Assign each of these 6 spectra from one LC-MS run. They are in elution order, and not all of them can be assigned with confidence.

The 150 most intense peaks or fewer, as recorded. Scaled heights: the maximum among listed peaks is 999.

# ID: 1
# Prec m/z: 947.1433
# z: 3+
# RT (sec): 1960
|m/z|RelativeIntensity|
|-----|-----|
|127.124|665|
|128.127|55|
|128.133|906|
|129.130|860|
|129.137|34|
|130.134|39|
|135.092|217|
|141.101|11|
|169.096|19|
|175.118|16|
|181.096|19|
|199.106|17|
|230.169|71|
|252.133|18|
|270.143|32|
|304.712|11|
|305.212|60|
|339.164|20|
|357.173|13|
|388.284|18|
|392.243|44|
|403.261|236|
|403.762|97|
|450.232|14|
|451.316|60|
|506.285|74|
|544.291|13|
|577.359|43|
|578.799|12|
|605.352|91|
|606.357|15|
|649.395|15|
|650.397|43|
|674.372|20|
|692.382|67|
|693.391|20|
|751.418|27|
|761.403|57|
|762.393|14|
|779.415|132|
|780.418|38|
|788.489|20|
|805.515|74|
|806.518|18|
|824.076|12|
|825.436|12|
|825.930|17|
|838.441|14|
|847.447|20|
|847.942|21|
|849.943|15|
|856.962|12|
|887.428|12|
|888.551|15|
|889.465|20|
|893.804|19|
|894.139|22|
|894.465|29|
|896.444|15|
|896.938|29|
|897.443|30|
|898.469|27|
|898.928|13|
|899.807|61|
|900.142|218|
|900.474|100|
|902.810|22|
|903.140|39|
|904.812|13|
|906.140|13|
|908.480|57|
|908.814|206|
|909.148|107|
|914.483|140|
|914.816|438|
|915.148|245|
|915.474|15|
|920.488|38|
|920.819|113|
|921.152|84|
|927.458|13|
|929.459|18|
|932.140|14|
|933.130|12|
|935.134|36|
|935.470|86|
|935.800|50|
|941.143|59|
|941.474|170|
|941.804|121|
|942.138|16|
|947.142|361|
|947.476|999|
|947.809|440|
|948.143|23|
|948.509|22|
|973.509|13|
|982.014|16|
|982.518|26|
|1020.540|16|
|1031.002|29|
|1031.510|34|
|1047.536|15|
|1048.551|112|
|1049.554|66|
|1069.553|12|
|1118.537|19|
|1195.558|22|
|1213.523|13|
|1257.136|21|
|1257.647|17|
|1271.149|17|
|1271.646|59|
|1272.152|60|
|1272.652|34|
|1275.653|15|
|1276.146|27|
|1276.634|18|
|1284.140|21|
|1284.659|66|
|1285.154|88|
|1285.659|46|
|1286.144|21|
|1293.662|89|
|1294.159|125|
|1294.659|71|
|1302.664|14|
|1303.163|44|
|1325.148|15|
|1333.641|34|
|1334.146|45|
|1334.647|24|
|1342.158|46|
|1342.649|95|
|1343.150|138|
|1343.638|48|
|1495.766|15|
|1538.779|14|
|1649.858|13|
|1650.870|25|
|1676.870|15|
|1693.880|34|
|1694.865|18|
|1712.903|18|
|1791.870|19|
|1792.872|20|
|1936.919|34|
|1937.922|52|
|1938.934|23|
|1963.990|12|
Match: [TMTpro]-SNVSSPATPTASSSSSTT[Phospho]PTRK[TMTpro] (confidence 80%) / [TMTpro]-SNVSSPATPTASSSSST[Phospho]TPTRK[TMTpro] (confidence 5%) / another sequence or form (confidence 15%)
The peaks do not settle the modification site.
Identified fragments for the leading candidate: 451.316 -> y1 +K[TMTpro], 805.515 -> y4 +PTR, 403.261 -> y4^2, 544.291 -> y6^2 +TT[Phospho], 1791.870 -> y14, 896.444 -> y14^2, 1031.002 -> y17^2 +PAT, 392.243 -> b1 +[TMTpro]-S, 506.285 -> b2 +N, 605.352 -> b3 +V, 692.382 -> b4 +S, 779.415 -> b5 +S, 1048.551 -> b8 +PAT, 788.489 -> y4-NH3, 888.551 -> y5-H3PO4, 578.799 -> y7-H2O^2, 1693.880 -> y14-H3PO4, 847.447 -> y14-H3PO4^2, 887.428 -> y14-H2O^2, 982.014 -> y17-H3PO4^2, 674.372 -> b4-H2O, 761.403 -> b5-H2O, 762.393 -> b5-NH3, 1936.919 -> b18-H3PO4, 577.359 -> a3, 751.418 -> a5, 914.483 -> parent-H3PO4^3, 941.143 -> parent-H2O^3, 941.474 -> parent-NH3^3, 947.142 -> parent^3, 252.133 -> int PAT-H2O, 270.143 -> int PAT, 357.173 -> int SPAT, 305.212 -> intact tag, 127.124 -> reporter, 128.127 -> reporter, 128.133 -> reporter, 129.130 -> reporter, 129.137 -> reporter, 130.134 -> reporter, 403.762 -> y4^2 iso1, 606.357 -> b3 iso1, 693.391 -> b4 iso1, 780.418 -> b5 iso1, 806.518 -> y4 iso1, 847.942 -> y14-H3PO4^2 iso1, 896.938 -> y14^2 iso1, 897.443 -> y14^2 iso2, 914.816 -> parent-H3PO4^3 iso1, 915.148 -> parent-H3PO4^3 iso2, 915.474 -> parent-H3PO4^3 iso3, 941.804 -> parent-NH3^3 iso1, 942.138 -> parent-NH3^3 iso2, 947.476 -> parent^3 iso1, 947.809 -> parent^3 iso2, 948.143 -> parent^3 iso3, 982.518 -> y17-H3PO4^2 iso1, 1031.510 -> y17^2 iso1, 1049.554 -> b8 iso1, 1792.872 -> y14 iso1, 1937.922 -> b18-H3PO4 iso1, 1938.934 -> b18-H3PO4 iso2

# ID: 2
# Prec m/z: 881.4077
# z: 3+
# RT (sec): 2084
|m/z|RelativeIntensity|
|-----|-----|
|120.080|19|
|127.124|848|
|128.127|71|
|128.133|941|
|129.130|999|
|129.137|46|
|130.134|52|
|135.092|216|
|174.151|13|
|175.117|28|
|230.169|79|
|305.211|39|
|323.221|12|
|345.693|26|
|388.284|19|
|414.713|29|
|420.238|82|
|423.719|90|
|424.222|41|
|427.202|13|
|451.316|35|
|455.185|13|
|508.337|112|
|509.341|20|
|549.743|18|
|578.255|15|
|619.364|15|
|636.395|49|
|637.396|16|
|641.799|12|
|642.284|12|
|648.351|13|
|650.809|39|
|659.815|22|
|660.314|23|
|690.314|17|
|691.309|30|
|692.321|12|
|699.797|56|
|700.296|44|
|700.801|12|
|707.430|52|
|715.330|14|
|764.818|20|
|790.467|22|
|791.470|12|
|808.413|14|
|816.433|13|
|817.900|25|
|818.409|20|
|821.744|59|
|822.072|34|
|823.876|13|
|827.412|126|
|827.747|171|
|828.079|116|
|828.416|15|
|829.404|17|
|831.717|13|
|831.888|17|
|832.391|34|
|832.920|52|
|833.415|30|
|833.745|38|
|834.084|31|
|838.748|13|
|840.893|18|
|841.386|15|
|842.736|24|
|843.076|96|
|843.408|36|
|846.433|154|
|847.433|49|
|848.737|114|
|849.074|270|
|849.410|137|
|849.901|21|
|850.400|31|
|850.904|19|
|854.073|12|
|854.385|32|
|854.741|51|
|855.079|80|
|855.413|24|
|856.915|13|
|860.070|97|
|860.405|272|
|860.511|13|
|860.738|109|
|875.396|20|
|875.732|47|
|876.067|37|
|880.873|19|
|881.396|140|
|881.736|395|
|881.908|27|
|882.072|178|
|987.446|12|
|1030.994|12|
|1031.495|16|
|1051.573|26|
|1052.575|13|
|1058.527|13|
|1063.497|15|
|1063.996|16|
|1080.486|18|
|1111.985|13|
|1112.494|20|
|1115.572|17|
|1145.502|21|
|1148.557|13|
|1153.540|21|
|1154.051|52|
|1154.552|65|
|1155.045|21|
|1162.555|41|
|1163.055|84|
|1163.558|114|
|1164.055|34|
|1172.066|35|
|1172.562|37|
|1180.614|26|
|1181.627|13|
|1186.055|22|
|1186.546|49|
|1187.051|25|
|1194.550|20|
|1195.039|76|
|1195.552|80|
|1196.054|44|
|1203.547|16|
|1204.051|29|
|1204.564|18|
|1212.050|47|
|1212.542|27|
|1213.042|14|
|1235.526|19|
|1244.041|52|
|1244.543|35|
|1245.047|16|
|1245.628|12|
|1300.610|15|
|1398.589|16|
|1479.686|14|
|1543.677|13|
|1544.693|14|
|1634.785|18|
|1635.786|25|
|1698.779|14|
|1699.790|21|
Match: [TMTpro]-DGGRSS[Phospho]PGGQDEGGFM[Oxidation]AQGK[TMTpro] (confidence 85%) / [TMTpro]-DGGRS[Phospho]SPGGQDEGGFM[Oxidation]AQGK[TMTpro] (confidence 10%)
The peaks do not settle the modification site.
Identified fragments for the leading candidate: 451.316 -> y1 +K[TMTpro], 508.337 -> y2 +G, 636.395 -> y3 +Q, 707.430 -> y4 +A, 1115.572 -> y8, 1698.779 -> y14, 849.901 -> y14^2, 1111.985 -> y19^2, 420.238 -> b1 +[TMTpro]-D, 345.693 -> b4^2 +GGR, 549.743 -> b8^2, 578.255 -> b9^2 +G, 642.284 -> b10^2 +Q, 1398.589 -> b11 +D, 699.797 -> b11^2, 619.364 -> y3-NH3, 790.467 -> y5-CH4SO, 1051.573 -> y8-CH4SO, 1180.614 -> y9-CH4SO, 1634.785 -> y14-CH4SO, 817.900 -> y14-CH4SO^2, 840.893 -> y14-H2O^2, 846.433 -> b6-H3PO4, 423.719 -> b6-H3PO4^2, 1300.610 -> b11-H3PO4, 650.809 -> b11-H3PO4^2, 715.330 -> b12-H3PO4^2, 848.737 -> parent-H3PO4^3, 860.070 -> parent-CH4SO^3, 875.396 -> parent-H2O^3, 875.732 -> parent-NH3^3, 455.185 -> int PGGQD, 120.080 -> immonium F, 305.211 -> intact tag, 127.124 -> reporter, 128.127 -> reporter, 128.133 -> reporter, 129.130 -> reporter, 129.137 -> reporter, 130.134 -> reporter, 424.222 -> b6-H3PO4^2 iso1, 509.341 -> y2 iso1, 637.396 -> y3 iso1, 700.296 -> b11^2 iso1, 700.801 -> b11^2 iso2, 791.470 -> y5-CH4SO iso1, 847.433 -> b6-H3PO4 iso1, 849.074 -> parent-H3PO4^3 iso1, 849.410 -> parent-H3PO4^3 iso2, 850.400 -> y14^2 iso1, 850.904 -> y14^2 iso2, 860.405 -> parent-CH4SO^3 iso1, 860.738 -> parent-CH4SO^3 iso2, 876.067 -> parent-NH3^3 iso1, 1052.575 -> y8-CH4SO iso1, 1112.494 -> y19^2 iso1, 1181.627 -> y9-CH4SO iso1, 1635.786 -> y14-CH4SO iso1, 1699.790 -> y14 iso1

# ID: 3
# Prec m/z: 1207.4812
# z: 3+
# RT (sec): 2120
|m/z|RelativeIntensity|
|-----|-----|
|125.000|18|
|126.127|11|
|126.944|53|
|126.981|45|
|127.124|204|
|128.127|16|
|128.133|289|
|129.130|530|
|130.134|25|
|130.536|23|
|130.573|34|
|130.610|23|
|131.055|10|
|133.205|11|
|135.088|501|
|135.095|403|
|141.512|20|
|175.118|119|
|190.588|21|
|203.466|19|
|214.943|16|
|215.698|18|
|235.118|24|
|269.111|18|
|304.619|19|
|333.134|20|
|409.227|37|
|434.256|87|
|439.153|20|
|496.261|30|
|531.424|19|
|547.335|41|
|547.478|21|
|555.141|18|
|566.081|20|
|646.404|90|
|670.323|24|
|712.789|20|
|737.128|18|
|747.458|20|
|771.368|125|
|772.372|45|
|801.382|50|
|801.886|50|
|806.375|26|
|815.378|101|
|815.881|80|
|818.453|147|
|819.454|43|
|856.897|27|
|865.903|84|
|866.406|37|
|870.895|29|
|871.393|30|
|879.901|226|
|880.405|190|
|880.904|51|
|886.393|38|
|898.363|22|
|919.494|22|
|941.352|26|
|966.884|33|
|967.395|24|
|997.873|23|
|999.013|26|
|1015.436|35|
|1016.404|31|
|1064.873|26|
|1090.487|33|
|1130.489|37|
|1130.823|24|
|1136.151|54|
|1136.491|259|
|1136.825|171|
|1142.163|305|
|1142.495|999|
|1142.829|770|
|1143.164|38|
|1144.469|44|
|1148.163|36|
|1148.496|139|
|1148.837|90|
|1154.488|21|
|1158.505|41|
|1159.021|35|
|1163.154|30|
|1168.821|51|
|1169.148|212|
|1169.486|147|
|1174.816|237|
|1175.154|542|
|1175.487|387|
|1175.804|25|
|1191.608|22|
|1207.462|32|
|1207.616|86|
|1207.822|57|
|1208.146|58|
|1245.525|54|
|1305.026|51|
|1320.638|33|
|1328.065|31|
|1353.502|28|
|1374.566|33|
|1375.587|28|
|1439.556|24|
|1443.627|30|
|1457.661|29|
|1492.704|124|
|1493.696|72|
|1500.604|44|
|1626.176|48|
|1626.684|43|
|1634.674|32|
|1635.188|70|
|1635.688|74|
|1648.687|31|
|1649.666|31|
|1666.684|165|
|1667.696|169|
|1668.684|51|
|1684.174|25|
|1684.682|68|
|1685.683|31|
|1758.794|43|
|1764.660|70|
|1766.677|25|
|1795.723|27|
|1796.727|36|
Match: [TMTpro]-ELVGDTGSQEGDHEPS[Phospho]GS[Phospho]ETEEDTSSSPHR (confidence 99%)
Identified fragments: 175.118 -> y1 +R, 409.227 -> y3 +PH, 496.261 -> y4 +S, 670.323 -> y6 +SS, 771.368 -> y7 +T, 886.393 -> y8 +D, 1015.436 -> y9 +E, 1144.469 -> y10 +E, 1245.525 -> y11 +T, 1374.566 -> y12 +E, 1064.873 -> y18^2, 434.256 -> b1 +[TMTpro]-E, 547.335 -> b2 +L, 646.404 -> b3 +V, 818.453 -> b5 +GD, 919.494 -> b6 +T, 1191.608 -> b9 +GSQ, 1320.638 -> b10 +E, 1492.704 -> b12 +GD, 815.378 -> b13^2 +H, 1758.794 -> b14 +E, 879.901 -> b14^2, 1500.604 -> y14-H3PO4, 1764.660 -> y16-H3PO4, 806.375 -> b13-H2O^2, 870.895 -> b14-H2O^2, 1174.816 -> parent-H3PO4^3, 439.153 -> int EGDH, 126.127 -> reporter, 127.124 -> reporter, 128.127 -> reporter, 128.133 -> reporter, 129.130 -> reporter, 130.134 -> reporter, 772.372 -> y7 iso1, 815.881 -> b13^2 iso1, 819.454 -> b5 iso1, 871.393 -> b14-H2O^2 iso1, 880.405 -> b14^2 iso1, 880.904 -> b14^2 iso2, 1175.154 -> parent-H3PO4^3 iso1, 1175.487 -> parent-H3PO4^3 iso2, 1493.696 -> b12 iso1

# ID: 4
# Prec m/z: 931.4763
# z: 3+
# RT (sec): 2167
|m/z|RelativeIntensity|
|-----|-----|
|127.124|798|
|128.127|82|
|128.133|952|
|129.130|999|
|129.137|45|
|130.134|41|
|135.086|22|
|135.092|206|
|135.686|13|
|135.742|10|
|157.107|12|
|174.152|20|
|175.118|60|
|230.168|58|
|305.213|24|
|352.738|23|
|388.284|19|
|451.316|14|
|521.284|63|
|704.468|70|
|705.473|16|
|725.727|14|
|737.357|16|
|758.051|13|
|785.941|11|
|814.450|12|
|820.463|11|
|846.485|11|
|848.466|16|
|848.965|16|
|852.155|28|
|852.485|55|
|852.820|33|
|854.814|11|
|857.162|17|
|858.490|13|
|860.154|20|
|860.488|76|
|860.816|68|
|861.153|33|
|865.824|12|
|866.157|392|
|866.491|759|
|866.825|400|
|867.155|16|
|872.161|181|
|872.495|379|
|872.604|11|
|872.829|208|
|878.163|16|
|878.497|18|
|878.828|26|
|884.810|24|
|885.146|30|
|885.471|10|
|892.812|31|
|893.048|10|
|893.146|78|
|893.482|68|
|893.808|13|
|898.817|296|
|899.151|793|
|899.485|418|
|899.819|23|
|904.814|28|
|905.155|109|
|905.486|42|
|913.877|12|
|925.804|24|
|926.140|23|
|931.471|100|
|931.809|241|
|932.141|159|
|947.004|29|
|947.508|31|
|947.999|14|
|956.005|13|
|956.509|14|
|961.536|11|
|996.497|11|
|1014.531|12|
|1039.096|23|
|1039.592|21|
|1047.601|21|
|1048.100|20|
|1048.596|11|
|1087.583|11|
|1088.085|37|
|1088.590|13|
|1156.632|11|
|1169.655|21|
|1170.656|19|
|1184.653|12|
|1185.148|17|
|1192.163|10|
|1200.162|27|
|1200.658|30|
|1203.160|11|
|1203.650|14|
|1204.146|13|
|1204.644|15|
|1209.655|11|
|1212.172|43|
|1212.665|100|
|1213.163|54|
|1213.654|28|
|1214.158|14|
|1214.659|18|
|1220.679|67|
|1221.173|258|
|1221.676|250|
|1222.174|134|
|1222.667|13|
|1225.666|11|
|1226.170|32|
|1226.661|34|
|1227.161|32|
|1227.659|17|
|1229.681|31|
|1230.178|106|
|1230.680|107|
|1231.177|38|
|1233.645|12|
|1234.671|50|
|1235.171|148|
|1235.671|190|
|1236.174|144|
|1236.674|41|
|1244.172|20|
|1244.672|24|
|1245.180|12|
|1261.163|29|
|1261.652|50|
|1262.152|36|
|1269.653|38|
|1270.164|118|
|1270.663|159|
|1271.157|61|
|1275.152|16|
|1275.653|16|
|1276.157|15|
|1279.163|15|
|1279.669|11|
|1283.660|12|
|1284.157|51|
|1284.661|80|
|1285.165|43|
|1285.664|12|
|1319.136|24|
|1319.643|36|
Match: [TMTpro]-TDSEK[TMTpro]PFRGS[Phospho]QS[Phospho]PK[TMTpro]R (confidence 70%) / [TMTpro]-TDS[Phospho]EK[TMTpro]PFRGSQS[Phospho]PK[TMTpro]R (confidence 15%)
The peaks do not settle the modification site.
Identified fragments for the leading candidate: 175.118 -> y1 +R, 704.468 -> y3 +PK[TMTpro], 352.738 -> y3^2, 758.051 -> y13^3, 521.284 -> b2 +[TMTpro]-TD, 737.357 -> b4 +SE, 1169.655 -> b5 +K[TMTpro], 157.107 -> y1-H2O, 1087.583 -> y13-H3PO4^2, 848.466 -> b10-H3PO4^2, 898.817 -> parent-H3PO4^3, 925.804 -> parent-NH3^3, 931.471 -> parent^3, 305.213 -> intact tag, 127.124 -> reporter, 128.127 -> reporter, 128.133 -> reporter, 129.130 -> reporter, 129.137 -> reporter, 130.134 -> reporter, 705.473 -> y3 iso1, 848.965 -> b10-H3PO4^2 iso1, 899.151 -> parent-H3PO4^3 iso1, 899.485 -> parent-H3PO4^3 iso2, 899.819 -> parent-H3PO4^3 iso3, 926.140 -> parent-NH3^3 iso1, 931.809 -> parent^3 iso1, 932.141 -> parent^3 iso2, 1170.656 -> b5 iso1

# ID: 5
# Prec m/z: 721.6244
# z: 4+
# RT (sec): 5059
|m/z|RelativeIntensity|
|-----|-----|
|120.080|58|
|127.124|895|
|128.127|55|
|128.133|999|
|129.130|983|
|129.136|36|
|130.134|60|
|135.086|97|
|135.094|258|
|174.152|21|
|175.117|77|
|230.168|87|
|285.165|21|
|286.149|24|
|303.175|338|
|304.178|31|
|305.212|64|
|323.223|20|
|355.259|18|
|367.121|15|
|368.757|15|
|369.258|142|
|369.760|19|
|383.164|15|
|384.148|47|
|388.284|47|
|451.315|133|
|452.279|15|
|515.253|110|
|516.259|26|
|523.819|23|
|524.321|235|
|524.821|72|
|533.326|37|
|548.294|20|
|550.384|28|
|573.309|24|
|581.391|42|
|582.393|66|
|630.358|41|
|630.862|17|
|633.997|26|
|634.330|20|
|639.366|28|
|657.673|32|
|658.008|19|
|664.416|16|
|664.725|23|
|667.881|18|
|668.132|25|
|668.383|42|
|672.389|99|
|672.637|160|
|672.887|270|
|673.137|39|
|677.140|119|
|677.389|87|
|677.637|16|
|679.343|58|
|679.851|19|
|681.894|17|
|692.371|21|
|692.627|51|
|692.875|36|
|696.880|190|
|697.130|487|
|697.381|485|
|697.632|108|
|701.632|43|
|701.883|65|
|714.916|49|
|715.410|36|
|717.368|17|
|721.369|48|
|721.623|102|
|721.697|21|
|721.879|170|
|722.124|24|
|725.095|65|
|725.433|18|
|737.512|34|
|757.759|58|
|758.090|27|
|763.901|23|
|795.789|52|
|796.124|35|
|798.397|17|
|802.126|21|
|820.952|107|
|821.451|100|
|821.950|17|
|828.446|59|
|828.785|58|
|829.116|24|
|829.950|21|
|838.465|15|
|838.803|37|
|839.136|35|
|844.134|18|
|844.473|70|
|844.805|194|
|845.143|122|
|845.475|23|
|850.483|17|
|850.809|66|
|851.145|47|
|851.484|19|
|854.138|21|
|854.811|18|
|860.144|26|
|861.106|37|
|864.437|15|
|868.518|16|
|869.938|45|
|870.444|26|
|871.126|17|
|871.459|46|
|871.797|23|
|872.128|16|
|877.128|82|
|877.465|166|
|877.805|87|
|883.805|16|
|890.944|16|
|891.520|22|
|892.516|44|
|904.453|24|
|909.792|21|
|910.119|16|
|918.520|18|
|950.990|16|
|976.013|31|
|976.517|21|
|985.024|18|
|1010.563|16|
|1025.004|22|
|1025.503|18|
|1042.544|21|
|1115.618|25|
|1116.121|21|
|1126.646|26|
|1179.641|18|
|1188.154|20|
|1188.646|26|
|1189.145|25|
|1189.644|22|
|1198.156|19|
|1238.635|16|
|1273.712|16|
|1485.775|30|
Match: [TMTpro]-K[TMTpro]PSGS[Phospho]PDLWK[TMTpro]LS[Phospho]PDQR (confidence 85%) / another sequence or form (confidence 15%)
Identified fragments: 175.117 -> y1 +R, 303.175 -> y2 +Q, 515.253 -> y4 +PD, 763.901 -> y9^2, 869.938 -> y11^2 +PD, 737.512 -> b1 +[TMTpro]-K[TMTpro], 369.258 -> b1^2, 573.309 -> b5^2, 679.343 -> b7^2 +PD, 861.106 -> b14^3, 285.165 -> y2-H2O, 286.149 -> y2-NH3, 714.916 -> y9-H3PO4^2, 820.952 -> y11-H3PO4^2, 904.453 -> y12-H3PO4^2, 1025.004 -> y15-H3PO4^2, 524.321 -> b5-H3PO4^2, 630.358 -> b7-H3PO4^2, 697.130 -> parent-H3PO4^4, 717.368 -> parent-NH3^4, 721.623 -> parent^4, 305.212 -> intact tag, 127.124 -> reporter, 128.127 -> reporter, 128.133 -> reporter, 129.130 -> reporter, 129.136 -> reporter, 130.134 -> reporter, 304.178 -> y2 iso1, 369.760 -> b1^2 iso1, 516.259 -> y4 iso1, 524.821 -> b5-H3PO4^2 iso1, 630.862 -> b7-H3PO4^2 iso1, 679.851 -> b7^2 iso1, 697.381 -> parent-H3PO4^4 iso1, 697.632 -> parent-H3PO4^4 iso2, 721.879 -> parent^4 iso1, 722.124 -> parent^4 iso2, 821.451 -> y11-H3PO4^2 iso1, 821.950 -> y11-H3PO4^2 iso2, 870.444 -> y11^2 iso1, 1025.503 -> y15-H3PO4^2 iso1

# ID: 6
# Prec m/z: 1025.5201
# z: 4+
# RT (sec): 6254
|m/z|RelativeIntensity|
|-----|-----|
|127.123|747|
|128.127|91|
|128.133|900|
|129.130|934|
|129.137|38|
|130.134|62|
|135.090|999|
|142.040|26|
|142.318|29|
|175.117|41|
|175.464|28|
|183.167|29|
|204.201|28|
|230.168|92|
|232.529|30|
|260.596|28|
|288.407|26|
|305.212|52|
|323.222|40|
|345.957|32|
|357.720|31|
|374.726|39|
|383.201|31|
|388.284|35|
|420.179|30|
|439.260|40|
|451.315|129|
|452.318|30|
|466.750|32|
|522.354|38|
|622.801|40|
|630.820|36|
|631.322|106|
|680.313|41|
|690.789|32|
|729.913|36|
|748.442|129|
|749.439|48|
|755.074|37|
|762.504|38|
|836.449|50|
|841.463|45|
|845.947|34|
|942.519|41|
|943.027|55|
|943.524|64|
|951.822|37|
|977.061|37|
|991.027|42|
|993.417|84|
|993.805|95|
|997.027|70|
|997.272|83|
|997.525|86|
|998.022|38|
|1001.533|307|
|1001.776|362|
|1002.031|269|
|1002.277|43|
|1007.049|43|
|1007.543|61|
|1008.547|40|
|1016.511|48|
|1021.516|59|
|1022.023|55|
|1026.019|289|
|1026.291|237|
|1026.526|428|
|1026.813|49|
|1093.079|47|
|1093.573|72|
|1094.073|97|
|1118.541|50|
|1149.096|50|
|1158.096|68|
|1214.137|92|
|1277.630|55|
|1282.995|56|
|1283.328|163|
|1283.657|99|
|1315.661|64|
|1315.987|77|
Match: [TMTpro]-LRSFS[Phospho]MHDLTTIQGDEPVGQRPYQPLPEAK[TMTpro] (confidence 50%) / [TMTpro]-LRS[Phospho]FSMHDLTTIQGDEPVGQRPYQPLPEAK[TMTpro] (confidence 40%)
The peaks do not settle the modification site.
Identified fragments for the leading candidate: 451.315 -> y1 +K[TMTpro], 522.354 -> y2 +A, 748.442 -> y4 +PE, 374.726 -> y4^2, 942.519 -> y14^2, 1007.049 -> y15^2 +E, 1093.079 -> y17^2 +GD, 439.260 -> b5-H3PO4^2, 630.820 -> b8-H3PO4^2, 305.212 -> intact tag, 127.123 -> reporter, 128.127 -> reporter, 128.133 -> reporter, 129.130 -> reporter, 129.137 -> reporter, 130.134 -> reporter, 452.318 -> y1 iso1, 749.439 -> y4 iso1, 943.027 -> y14^2 iso1, 943.524 -> y14^2 iso2, 1007.543 -> y15^2 iso1, 1093.573 -> y17^2 iso1, 1094.073 -> y17^2 iso2

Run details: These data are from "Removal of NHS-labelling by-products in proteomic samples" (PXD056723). The study's record names Homo sapiens and Bos taurus. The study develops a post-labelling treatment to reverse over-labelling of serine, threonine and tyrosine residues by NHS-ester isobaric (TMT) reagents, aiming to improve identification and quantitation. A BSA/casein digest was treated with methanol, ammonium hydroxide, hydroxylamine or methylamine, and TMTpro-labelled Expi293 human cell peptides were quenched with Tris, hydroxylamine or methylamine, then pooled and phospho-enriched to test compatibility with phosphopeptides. Recorded for this sample: strain: Expi293; material: cell line tryptic peptides; treatment: pooled quench conditions; extract: phosphopeptide enriched (Zr IMAC); pooled channels: Tris, hydroxylamine, methylamine quench. Proteolysis: trypsin. The peptide ions were fragmented by HCD; the mass spectrometer was Orbitrap Ascend.